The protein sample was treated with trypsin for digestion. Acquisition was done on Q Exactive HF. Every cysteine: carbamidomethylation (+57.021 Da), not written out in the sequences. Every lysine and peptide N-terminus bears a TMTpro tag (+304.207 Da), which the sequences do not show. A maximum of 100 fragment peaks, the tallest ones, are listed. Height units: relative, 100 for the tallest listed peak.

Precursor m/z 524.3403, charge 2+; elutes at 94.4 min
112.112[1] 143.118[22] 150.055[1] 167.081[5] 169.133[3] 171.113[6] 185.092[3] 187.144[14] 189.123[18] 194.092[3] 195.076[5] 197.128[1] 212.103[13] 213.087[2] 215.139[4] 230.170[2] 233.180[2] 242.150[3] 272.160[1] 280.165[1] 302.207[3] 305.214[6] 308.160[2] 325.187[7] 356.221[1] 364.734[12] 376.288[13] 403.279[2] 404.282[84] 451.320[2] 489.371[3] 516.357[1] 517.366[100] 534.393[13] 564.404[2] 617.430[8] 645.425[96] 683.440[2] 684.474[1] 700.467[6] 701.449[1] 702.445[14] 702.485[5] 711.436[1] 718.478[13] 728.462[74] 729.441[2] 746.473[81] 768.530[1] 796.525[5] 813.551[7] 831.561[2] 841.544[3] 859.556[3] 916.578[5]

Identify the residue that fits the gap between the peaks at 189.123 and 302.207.
The spacing comes out at 113.084. That corresponds to leucine or isoleucine (L/I), residue mass 113.084.

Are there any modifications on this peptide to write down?
No modifications to list.

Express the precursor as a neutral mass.
By the relation M = (m/z − 1.00728) × 2, M is 1046.666 Da.

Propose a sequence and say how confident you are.
1. VLQTIGI - high
2. VLQTLGL - very low
Leucine and isoleucine cannot be told apart here.

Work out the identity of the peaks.
171.113: y2-H2O, 187.144: int(TI-CO), 189.123: y2, 197.128: int(TI-H2O), 215.139: int(TI), 242.150: int(LQ), 272.160: int(TIG), 302.207: y3, 305.214: whole tag, 376.288: a1, 404.282: b1, 489.371: a2, 517.366: b2, 617.430: a3, 645.425: b3, 718.478: a4, 728.462: b4-H2O, 729.441: b4-NH3, 746.473: b4, 831.561: a5, 841.544: b5-H2O, 859.556: b5, 916.578: b6

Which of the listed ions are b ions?
b1, b2, b3, b4, b5 and b6.

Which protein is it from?
Importin 9 (Ipo9, D4A857), residues 1035 to 1041 (shared; other genes: 1).

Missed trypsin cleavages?
Zero.